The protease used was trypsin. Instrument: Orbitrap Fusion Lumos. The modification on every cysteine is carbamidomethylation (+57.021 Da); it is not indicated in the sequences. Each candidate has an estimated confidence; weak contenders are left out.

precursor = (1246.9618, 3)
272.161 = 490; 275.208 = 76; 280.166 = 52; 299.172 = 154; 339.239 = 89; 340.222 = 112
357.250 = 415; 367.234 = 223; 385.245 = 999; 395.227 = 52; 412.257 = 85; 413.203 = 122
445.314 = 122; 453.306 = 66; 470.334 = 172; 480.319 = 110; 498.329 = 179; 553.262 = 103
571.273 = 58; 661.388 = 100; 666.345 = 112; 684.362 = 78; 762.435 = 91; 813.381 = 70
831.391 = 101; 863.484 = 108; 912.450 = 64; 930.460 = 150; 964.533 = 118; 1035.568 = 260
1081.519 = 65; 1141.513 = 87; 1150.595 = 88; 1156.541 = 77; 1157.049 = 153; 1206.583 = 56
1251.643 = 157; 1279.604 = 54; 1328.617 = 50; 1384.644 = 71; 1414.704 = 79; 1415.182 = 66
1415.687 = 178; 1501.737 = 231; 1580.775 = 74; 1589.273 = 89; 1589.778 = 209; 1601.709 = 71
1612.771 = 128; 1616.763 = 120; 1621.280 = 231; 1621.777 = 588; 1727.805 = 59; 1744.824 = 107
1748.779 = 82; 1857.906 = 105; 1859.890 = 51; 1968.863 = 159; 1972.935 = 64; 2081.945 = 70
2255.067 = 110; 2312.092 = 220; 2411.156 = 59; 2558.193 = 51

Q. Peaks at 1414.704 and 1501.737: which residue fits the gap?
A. The observed gap, 87.033, agrees with the residue mass of serine (S), 87.032.

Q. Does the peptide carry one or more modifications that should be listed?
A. Yes, namely oxidation on M13.

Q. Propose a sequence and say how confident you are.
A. GTLIIPTVDGTIM(+15.99)VGPNADIQDSYTDATTTSEGLKK, high, 98%

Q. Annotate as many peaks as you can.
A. 275.21 (y2); 445.31 (y4); 661.39 (y6); 762.44 (y7); 863.48 (y8); 964.53 (y9); 1035.57 (y10); 1150.60 (y11); 1251.64 (y12); 1414.70 (y13); 1501.74 (y14); 1616.76 (y15); 1744.82 (y16); 1857.91 (y17); 1972.94 (y18); 2255.07 (y21); 2312.09 (y22); 1156.54 (y22(2+)); 2411.16 (y23); 2558.19 (y24); 1279.60 (y24(2+)); 1415.18 (y27(2+)); 1621.28 (y31(2+)); 272.16 (b3); 385.25 (b4); 498.33 (b5); 1727.81 (y16-NH3); 1589.27 (y31-CH4SO(2+)); 1612.77 (y31-NH3(2+)); 367.23 (b4-H2O); 480.32 (b5-H2O); 357.25 (a4); 470.33 (a5); 413.20 (internal-PTVD); 571.27 (internal-PTVDGT); 1157.05 (y22(2+) iso1); 1415.69 (y27(2+) iso1); 1589.78 (y31-CH4SO(2+) iso1); 1621.78 (y31(2+) iso1)